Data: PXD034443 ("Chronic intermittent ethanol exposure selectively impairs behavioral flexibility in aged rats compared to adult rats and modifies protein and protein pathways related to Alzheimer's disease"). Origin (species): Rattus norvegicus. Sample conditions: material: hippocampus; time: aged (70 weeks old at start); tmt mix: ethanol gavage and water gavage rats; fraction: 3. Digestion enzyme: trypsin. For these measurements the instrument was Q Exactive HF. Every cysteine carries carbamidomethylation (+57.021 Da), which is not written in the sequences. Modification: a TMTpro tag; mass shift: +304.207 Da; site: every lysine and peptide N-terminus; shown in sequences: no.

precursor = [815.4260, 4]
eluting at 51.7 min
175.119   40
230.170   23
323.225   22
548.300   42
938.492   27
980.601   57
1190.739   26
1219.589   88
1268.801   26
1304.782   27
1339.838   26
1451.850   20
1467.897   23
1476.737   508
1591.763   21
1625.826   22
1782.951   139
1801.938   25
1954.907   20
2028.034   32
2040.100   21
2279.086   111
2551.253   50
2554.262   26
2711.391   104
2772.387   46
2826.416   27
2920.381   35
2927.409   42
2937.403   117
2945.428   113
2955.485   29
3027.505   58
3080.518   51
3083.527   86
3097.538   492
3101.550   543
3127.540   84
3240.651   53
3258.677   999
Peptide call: QDKPINFSEDTRPSPCYQLAQR (0.99)
Modified residues: only the fixed ones
Theoretical neutral mass: 3257.6748 Da
Precursor mass error: +0.0 ppm
Matched intensity: 53%
Cleavages seen: 11 of 21
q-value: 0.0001
Source protein: Large ribosomal subunit protein mL38 (Mrpl38, Q5PQN9)
Organism: Rattus norvegicus
Measured neutral mass: 3257.675 Da
Peak annotations: 3258.677 prec, 1476.737 y12, 1782.951 b10, 2279.086 y19, 2711.391 y20, 1219.589 y10, 980.601 b3, 2772.387 b18, 548.300 b2, 175.119 y1, 1304.782 b6, 2826.416 y21, 1190.739 b5, 2040.100 b12, 1591.763 y13, 1954.907 y16, 1451.850 b7
Further peaks fit a co-eluting peptide: VLRPQVTAVAQQNQGEAPEPQDM[Oxidation]K (4+), giving 938.492 y5, 1268.801 b9, 1339.838 b10, 1467.897 b11